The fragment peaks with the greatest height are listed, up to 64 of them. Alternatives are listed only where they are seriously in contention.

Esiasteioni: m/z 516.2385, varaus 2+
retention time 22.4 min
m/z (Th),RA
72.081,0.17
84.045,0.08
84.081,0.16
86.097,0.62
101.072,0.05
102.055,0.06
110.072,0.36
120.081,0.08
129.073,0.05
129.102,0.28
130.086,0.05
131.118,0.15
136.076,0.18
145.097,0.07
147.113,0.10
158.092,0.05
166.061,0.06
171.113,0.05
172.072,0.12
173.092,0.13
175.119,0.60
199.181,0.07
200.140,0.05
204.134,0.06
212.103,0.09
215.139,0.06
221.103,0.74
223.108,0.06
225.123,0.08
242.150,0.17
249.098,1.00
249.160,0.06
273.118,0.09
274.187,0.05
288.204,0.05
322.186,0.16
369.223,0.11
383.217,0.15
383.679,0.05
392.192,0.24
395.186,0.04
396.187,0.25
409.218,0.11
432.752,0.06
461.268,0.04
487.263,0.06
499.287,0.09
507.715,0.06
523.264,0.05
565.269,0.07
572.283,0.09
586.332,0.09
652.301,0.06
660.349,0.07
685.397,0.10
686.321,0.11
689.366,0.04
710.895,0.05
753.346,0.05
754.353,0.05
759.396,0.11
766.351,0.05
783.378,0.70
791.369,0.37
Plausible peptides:
  (-17.03)-QHPNYSFR | 0.99
Mods: cyclisation to pyroglutamate on the N-terminus | Molecular formula: C47H62N14O13 | Calculated mass: 1030.4621 Da | Explained intensity: 50% | Bond coverage: 6 of 7 | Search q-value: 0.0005 | Protein: glutamine--fructose-6-phosphate transaminase (isomerizing) (PSYICH_LOCUS6960, A0A9P0CR96) | Taxon: Psylliodes chrysocephalus | Neutral mass: 1030.462 Da | Order not fixed by the main ion series: Q1-H2
Annotation:
175.119,y1 +R
322.186,y2 +F
409.218,y3 +S
572.283,y4 +Y
686.321,y5 +N
783.378,y6 +P
392.192,y6^2
249.098,b2 +(-17.03)-QH
158.092,y1-NH3
766.351,y6-NH3
383.679,y6-NH3^2
84.045,a1
221.103,a2
212.103,int PN
101.072,immonium Q
110.072,immonium H
120.081,immonium F
136.076,immonium Y

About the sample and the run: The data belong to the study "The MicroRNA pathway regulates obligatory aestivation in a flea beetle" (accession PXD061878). Sample from Psylliodes chrysocephalus. The sample: material: whole body, adult females (pool of 4). Proteolytic enzyme: trypsin. Fragmentation: HCD; instrument: Q Exactive.